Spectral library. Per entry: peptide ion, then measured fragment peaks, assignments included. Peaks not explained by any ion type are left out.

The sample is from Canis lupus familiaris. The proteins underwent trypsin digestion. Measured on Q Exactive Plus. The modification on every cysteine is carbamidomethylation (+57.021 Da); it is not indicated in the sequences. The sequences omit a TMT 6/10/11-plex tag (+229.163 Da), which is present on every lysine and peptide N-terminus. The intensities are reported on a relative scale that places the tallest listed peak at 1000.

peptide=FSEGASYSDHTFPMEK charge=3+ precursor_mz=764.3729
110.072  1000 = Imm-H | 230.170  732 = intact tag | 376.275  327 = y1 | 733.412  323 = y4 | 136.076  191 = Imm-Y | 1173.526  176 = b9 | 120.081  167 = Imm-F | 636.360  146 = y3 | 505.319  127 = y2 | 880.482  125 = y5 |
697.312  80 = b11-H2O++ | 655.795  74 = b10++ | 706.315  71 = b11++ | 808.402  67 = b6 | 758.707  58 = precursor-NH3+++ | 721.369  58 = b5 | 758.383  45 = precursor-H2O+++ | 377.236  41 = b1 | 981.518  40 = y6 | 650.334  35 = b4 |
971.462  34 = b7 | 790.384  32 = b6-H2O | 225.097  28 = int DH-CO | 593.310  28 = b3 | 1058.490  28 = b8 | 104.053  24 = Imm-M | 253.092  23 = int DH | 102.055  23 = Imm-E | 349.242  22 = a1 | 367.211  22 = y4++
Confidence in the match: 0.99

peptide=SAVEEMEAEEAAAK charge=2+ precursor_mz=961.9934
230.170  1000 = intact tag | 376.275  602 = y1 | 388.239  507 = b2 | 487.308  372 = b3 | 447.314  354 = y2 | 745.392  346 = b5 | 616.352  332 = b4 | 317.202  326 = b1 | 1005.478  315 = b7 | 589.387  284 = y4 |
518.351  259 = y3 | 876.435  229 = b6 | 952.987  222 = precursor-H2O++ | 718.430  196 = y5 | 918.512  194 = y7 | 1205.558  193 = b9 | 1334.597  188 = b10 | 1076.518  161 = b8 | 1405.635  135 = b11 | 1436.679  134 = y11 |
1307.628  132 = y10 | 459.310  131 = a3 | 1178.590  125 = y9 | 1047.550  107 = y8 | 360.245  105 = a2 | 847.470  99 = y6 | 289.207  93 = a1 | 1476.671  92 = b12 | 717.402  72 = a5 | 977.484  65 = a7 |
259.093  56 = int EE | 330.129  46 = int EAE | 201.087  46 = int EA | 1547.702  46 = b13 | 588.354  45 = a4 | 1606.780  39 = y13 | 261.091  37 = int EM | 104.053  31 = Imm-M | 102.056  30 = Imm-E | 700.422  30 = y5-H2O |
332.130  27 = int MEA
Confidence in the match: 0.99

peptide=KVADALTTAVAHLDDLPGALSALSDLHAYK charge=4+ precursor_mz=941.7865
110.071  1000 = Imm-H | 610.377  658 = y3 | 136.076  645 = Imm-Y | 376.277  590 = y1 | 230.170  458 = intact tag | 539.336  405 = y2 | 747.431  393 = y4 | 656.400  339 = b9-H2O++ | 1047.098  335 = b16++ | 714.943  331 = b10++ |
990.549  265 = b15++ | 750.453  258 = b11++ | 374.220  251 = y4++ | 698.400  232 = b16+++ | 836.462  211 = y14++ | 818.985  208 = b12++ | 665.909  199 = b9++ M+1 | 226.119  196 = int PGA | 665.411  188 = b9++ | 661.041  182 = b15+++ M+1 |
1062.572  162 = y7 | 436.781  158 = b4++ | 481.203  154 = int HLDD | 620.886  143 = b8-H2O++ | 528.841  134 = b6++ | 875.535  133 = b13++ | 872.563  122 = b4 | 660.710  120 = b15+++ | 1246.680  111 = y9 | 1175.642  109 = y8 |
242.149  93 = int AVA | 1159.659  93 = b19++ | 773.449  92 = b19+++ | 1251.203  91 = b21-NH3++
Confidence in the match: 0.99

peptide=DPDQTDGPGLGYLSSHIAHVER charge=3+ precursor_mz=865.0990
136.075  1000 = Imm-Y | 901.407  958 = b6 | 110.071  900 = Imm-H | 345.196  880 = b1 | 557.277  853 = b3 | 958.429  818 = b7 | 611.323  816 = y5 | 1035.530  814 = y9 | 1368.703  646 = y12 | 175.119  628 = y1 |
230.170  620 = intact tag | 1148.613  503 = y10 | 1112.503  479 = b9 | 724.408  457 = y6 | 685.337  439 = b4 | 540.288  425 = y4 | 948.493  349 = y8 | 155.081  333 = int GP | 212.102  322 = int GPG | 861.465  288 = y7 |
1282.614  275 = b11 | 403.232  227 = y3 | 684.853  221 = y12++ | 859.099  206 = precursor-H2O+++ | 1311.680  202 = y11 | 304.160  201 = y2 | 786.383  193 = b5 | 431.238  170 = y7++ | 846.939  150 = y16++ | 1225.580  150 = b10 |
818.429  145 = y15++ | 101.071  141 = Imm-Q | 518.269  138 = y9++ | 209.103  117 = int AH | 474.754  112 = y8++ | 574.808  107 = y10++ | 308.170  102 = int AHV | 312.129  102 = int SSH | 1094.485  100 = b9-H2O | 935.942  97 = b16++ M+1 |
758.381  96 = a5 | 237.133  91 = int HV | 334.175  90 = int LGY | 425.211  89 = int LSSH | 926.441  88 = b16-H2O++ | 325.186  86 = int GPGL | 230.114  85 = int QT | 223.155  81 = int HI-CO | 213.087  79 = int PD | 656.338  79 = y11++ |
1481.762  78 = y13 | 991.970  78 = b17++ | 112.087  78 = Imm-R-NH3 | 225.097  77 = int SH | 251.150  76 = int HI | 209.139  75 = int HV-CO | 940.408  74 = b7-H2O | 1018.505  74 = y9-NH3 | 935.435  69 = b16++ | 221.091  69 = int GY |
193.097  68 = int GY-CO | 1010.488  66 = y19-NH3++
Confidence in the match: 0.99

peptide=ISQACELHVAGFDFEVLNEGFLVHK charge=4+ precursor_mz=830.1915
110.072  1000 = Imm-H | 120.081  929 = Imm-F | 513.335  617 = y2 | 376.275  524 = y1 | 230.170  490 = intact tag | 584.803  469 = b8++ | 1031.540  337 = b7 | 918.454  316 = b6 | 967.466  299 = b15++ | 612.401  217 = y3 |
257.171  206 = y2++ | 629.383  199 = b4 | 1017.005  189 = b16++ | 669.856  174 = b10++ | 634.336  158 = b9++ | 102.055  146 = Imm-E | 725.490  140 = y4 | 929.579  126 = y6 | 902.941  98 = b14++ | 343.254  90 = b1 |
1168.589  86 = b8 | 1172.657  83 = y8 | 133.043  78 = Imm-C(cam) | 209.140  73 = int HV-CO | 363.246  70 = y4++ | 237.135  66 = int HV | 789.412  64 = b5 | 229.119  62 = int EV | 228.134  62 = int LN | 1073.534  61 = b17++ |
301.113  60 = int NEG | 430.286  59 = b2 | 1058.604  59 = y7 | 306.705  58 = y3++ | 277.118  58 = int FE | 771.890  57 = b12++ | 263.102  56 = int FD | 558.341  56 = b3 | 101.071  55 = Imm-Q | 235.108  55 = int FD-CO |
963.476  55 = y23+++ | 244.093  54 = int NE | 320.124  48 = int GFD | 205.096  44 = int GF | 958.462  43 = b15-H2O++
Confidence in the match: 0.99